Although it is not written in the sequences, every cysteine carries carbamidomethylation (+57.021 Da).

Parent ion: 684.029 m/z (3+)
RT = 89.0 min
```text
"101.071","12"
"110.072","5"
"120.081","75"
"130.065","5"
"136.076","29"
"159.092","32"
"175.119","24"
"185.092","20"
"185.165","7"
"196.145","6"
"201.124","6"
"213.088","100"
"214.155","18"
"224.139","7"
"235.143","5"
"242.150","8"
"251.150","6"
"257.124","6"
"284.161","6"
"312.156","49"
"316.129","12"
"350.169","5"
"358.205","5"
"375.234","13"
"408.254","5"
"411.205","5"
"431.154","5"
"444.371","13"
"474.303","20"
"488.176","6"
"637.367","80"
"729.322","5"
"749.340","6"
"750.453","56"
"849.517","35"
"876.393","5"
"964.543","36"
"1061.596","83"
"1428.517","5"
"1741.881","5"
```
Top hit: QIWEDGFIPDVIYVSLR (99%)
Mods: none | Formula: C97H144N22O27 | Backbone bonds with an ion: 11 of 16 | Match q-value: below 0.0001 | Protein: Phosphoribosyltransferase domain-containing protein (HMPREF9195_02090, A0AA87TE91) | Protein positions: 21-37 | Precursor neutral mass: 2049.065 Da
Assignments:
a1 101.071
imm. F 120.081
imm. Y 136.076
imm. W 159.092
y1 175.119
int(PD-CO) 185.092
int(SL) 201.124
int(PD) 213.088
a2 214.155
b2-H2O 224.139
b2 242.150
int(PDV) 312.156
int(WE) 316.129
int(YVS) 350.169
y3-NH3 358.205
y3 375.234
b3-NH3 411.205
int(WED) 431.154
y4 474.303
int(WEDG) 488.176
y5 637.367
b6 729.322
y6 750.453
y7 849.517
b7 876.393
y8 964.543
y9 1061.596

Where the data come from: Recorded for this sample: material: cell pellet. Protease: trypsin. The mass spectrometer used for acquisition was Q Exactive.